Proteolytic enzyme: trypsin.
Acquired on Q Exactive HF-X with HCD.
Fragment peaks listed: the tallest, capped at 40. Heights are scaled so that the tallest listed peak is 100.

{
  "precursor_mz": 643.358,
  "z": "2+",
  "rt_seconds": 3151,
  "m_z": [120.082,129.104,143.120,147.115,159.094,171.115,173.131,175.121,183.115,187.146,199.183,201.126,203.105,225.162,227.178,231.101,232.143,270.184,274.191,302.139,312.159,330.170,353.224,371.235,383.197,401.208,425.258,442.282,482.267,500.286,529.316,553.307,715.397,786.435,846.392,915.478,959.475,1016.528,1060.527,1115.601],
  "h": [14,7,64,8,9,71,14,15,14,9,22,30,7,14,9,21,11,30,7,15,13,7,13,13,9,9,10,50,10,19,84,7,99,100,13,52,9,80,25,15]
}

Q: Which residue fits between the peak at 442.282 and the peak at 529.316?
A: gap=87.034; residue=serine (S); residue mass=87.032

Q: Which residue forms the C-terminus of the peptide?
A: Arginine [R].

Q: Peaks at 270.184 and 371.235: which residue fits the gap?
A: The gap equals 101.051 and corresponds to threonine (T), which has a residue mass of 101.048.

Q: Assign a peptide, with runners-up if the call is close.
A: GIVTEAWSPLGR
Estimated confidence: 0.99

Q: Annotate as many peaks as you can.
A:
- 175.121: y1
- 232.143: y2
- 442.282: y4
- 529.316: y5
- 715.397: y6
- 786.435: y7
- 915.478: y8
- 1016.528: y9
- 1115.601: y10
- 171.115: b2
- 270.184: b3
- 371.235: b4
- 425.258: y4-NH3
- 353.224: b4-H2O
- 482.267: b5-H2O
- 553.307: b6-H2O
- 143.120: a2
- 173.131: int VT-CO
- 183.115: int VT-H2O
- 201.126: int VT
- 203.105: int TE-CO
- 231.101: int TE
- 302.139: int TEA
- 312.159: int VTE-H2O
- 330.170: int VTE
- 401.208: int VTEA
- 159.094: Imm-W

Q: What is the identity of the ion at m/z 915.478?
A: Ion: y8. m/z: 915.478. Corresponds to the last 8 residues (EAWSPLGR), charge 1+.

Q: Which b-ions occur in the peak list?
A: b2, b3 and b4.